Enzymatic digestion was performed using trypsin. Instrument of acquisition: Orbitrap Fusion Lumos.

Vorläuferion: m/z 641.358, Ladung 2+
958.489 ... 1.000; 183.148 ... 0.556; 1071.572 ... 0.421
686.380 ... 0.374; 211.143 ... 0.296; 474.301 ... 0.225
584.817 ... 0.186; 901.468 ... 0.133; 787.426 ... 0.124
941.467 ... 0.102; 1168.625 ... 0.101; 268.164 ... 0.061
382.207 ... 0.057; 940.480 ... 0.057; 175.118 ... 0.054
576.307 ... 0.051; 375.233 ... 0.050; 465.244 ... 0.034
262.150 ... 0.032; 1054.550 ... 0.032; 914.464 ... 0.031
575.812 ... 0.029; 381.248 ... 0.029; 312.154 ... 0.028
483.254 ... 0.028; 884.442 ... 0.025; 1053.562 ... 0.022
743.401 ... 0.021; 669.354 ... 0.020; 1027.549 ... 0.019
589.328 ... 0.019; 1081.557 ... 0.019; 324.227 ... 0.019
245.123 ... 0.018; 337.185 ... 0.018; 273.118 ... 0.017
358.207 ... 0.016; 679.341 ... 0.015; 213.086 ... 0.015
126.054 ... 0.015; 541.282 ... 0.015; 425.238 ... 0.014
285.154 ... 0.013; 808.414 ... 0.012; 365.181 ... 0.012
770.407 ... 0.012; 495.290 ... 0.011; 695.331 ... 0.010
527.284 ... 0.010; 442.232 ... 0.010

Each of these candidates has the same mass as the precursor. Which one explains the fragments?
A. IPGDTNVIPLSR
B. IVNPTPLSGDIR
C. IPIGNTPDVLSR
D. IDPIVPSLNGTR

C; IPIGNTPDVLSR. Matched ions (b and y): 8 for A, 3 for B, 17 for C and 3 for D.

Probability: 0.99
Peak annotations: 175.118 y1, 262.150 y2, 375.233 y3, 474.301 y4, 589.328 y5, 686.380 y6, 787.426 y7, 901.468 y8, 958.489 y9, 1071.572 y10, 1168.625 y11, 584.817 y11 2+, 211.143 b2, 324.227 b3, 381.248 b4, 495.290 b5, 808.414 b8, 245.123 y2-NH3, 358.207 y3-NH3, 669.354 y6-NH3, 770.407 y7-NH3, 884.442 y8-NH3, 442.232 y8-H2O 2+, 940.480 y9-H2O, 941.467 y9-NH3, 1053.562 y10-H2O, 1054.550 y10-NH3, 527.284 y10-H2O 2+, 575.812 y11-H2O 2+, 576.307 y11-NH3 2+, 183.148 a2, 213.086 PD internal, 268.164 PIG internal, 273.118 GNT internal, 285.154 IGN internal, 312.154 PDV internal, 382.207 PIGN internal, 425.238 PDVL internal, 483.254 PIGNT internal